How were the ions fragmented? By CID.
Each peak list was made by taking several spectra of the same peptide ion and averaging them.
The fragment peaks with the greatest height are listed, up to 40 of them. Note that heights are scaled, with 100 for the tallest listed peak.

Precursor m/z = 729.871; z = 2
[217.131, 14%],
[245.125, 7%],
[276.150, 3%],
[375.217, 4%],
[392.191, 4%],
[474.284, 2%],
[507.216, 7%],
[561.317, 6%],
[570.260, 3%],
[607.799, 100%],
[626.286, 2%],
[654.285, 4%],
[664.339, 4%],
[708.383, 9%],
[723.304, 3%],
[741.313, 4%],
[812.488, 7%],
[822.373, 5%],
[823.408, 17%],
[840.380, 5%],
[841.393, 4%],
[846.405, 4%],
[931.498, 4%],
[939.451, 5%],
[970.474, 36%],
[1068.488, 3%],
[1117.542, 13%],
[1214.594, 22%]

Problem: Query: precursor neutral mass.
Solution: 1457.727 Da, calculated as (m/z − 1.00728) × 2.

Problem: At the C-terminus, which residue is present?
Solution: Lysine, written K.

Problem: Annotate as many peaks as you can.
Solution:
276.150,y_2
375.217,y_3
474.284,y_4
561.317,y_5
708.383,y_6
823.408,y_7
970.474,y_8
1117.542,y_9
1214.594,y_10
607.799,y_10^2
664.339,y_11^2
245.125,b_2
217.131,a_2
392.191,internal-PFF
507.216,internal-PFFD
654.285,internal-PFFDF
741.313,internal-PFFDFS

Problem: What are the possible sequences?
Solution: MIPFFDFSVVEK, 99%

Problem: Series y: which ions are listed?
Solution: y2, y3, y4, y5, y6, y7, y8, y9, y10 and y11.